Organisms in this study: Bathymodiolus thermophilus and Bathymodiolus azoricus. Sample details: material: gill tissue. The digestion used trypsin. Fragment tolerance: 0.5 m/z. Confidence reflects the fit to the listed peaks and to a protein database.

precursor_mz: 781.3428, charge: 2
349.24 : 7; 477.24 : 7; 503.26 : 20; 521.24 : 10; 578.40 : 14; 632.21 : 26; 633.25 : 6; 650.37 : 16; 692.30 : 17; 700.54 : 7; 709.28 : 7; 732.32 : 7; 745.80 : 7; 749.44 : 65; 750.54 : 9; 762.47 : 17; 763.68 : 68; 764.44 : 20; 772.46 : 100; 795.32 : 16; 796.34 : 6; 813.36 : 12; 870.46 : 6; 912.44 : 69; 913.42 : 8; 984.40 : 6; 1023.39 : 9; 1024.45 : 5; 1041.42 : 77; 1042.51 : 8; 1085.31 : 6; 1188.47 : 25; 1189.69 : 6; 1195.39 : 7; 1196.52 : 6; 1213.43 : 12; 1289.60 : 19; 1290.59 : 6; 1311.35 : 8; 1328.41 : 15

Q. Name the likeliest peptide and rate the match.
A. SGQTFEYGNTQDSK (high, 99%)

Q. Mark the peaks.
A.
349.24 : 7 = y3; 477.24 : 7 = y4; 503.26 : 20 = b5-H2O; 521.24 : 10 = b5; 578.40 : 14 = y5; 632.21 : 26 = b6-H2O; 633.25 : 6 = ?; 650.37 : 16 = b6; 692.30 : 17 = y6; 700.54 : 7 = y12-H2O++; 709.28 : 7 = y12++; 732.32 : 7 = y7-NH3; 745.80 : 7 = ?; 749.44 : 65 = y7; 750.54 : 9 = y7 isotope; 762.47 : 17 = ?; 763.68 : 68 = ?; 764.44 : 20 = ?; 772.46 : 100 = precursor-H2O++; 795.32 : 16 = b7-H2O; 796.34 : 6 = ?; 813.36 : 12 = b7; 870.46 : 6 = b8; 912.44 : 69 = y8; 913.42 : 8 = y8 isotope; 984.40 : 6 = b9; 1023.39 : 9 = y9-H2O; 1024.45 : 5 = ?; 1041.42 : 77 = y9; 1042.51 : 8 = y9 isotope; 1085.31 : 6 = ?; 1188.47 : 25 = y10; 1189.69 : 6 = ?; 1195.39 : 7 = b11-H2O; 1196.52 : 6 = ?; 1213.43 : 12 = b11; 1289.60 : 19 = y11; 1290.59 : 6 = y11 isotope; 1311.35 : 8 = ?; 1328.41 : 15 = ?

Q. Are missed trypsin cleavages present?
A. None.

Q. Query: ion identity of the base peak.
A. m/z 772.46 corresponds to precursor-H2O++, i.e. the whole peptide after loss of water.